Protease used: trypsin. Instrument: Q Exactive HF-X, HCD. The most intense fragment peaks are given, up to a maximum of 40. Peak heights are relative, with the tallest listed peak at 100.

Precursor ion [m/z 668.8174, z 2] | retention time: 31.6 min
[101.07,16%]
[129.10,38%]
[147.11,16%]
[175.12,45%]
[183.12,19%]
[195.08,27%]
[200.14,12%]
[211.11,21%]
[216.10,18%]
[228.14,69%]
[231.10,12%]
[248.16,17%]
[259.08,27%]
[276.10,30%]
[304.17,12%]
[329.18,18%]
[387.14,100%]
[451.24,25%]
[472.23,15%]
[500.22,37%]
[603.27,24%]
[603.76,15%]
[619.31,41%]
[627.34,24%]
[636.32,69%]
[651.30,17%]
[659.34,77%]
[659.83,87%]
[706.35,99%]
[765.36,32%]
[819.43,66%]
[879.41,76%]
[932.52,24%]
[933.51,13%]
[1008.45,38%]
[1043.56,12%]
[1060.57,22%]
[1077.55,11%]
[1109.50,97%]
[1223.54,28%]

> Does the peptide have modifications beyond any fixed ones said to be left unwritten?
No reportable modification.

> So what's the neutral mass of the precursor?
1335.620 Da, calculated as (m/z − 1.00728) × 2.

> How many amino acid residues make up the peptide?
The peptide has 11 residues.

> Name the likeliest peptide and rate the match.
INTENEGQFER (confidence 0.99)

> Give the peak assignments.
mz,ion
101.07,Imm-Q
175.12,y1
200.14,a2
211.11,b2-NH3
216.10,int NT
228.14,b2
231.10,int TE
304.17,y2
329.18,b3
451.24,y3
603.27,y10-H2O++
603.76,y10-NH3++
636.32,y5
765.36,y6
879.41,y7
1008.45,y8
1109.50,y9
1223.54,y10
Likely interfering peptide: QM(+15.99)QLLSGGEQTK/2 at m/z 668.34, with y1 147.11, y2 248.16, b2 276.10, y6 619.31, y7 706.35, y8 819.43, y9 932.52, y10 1060.57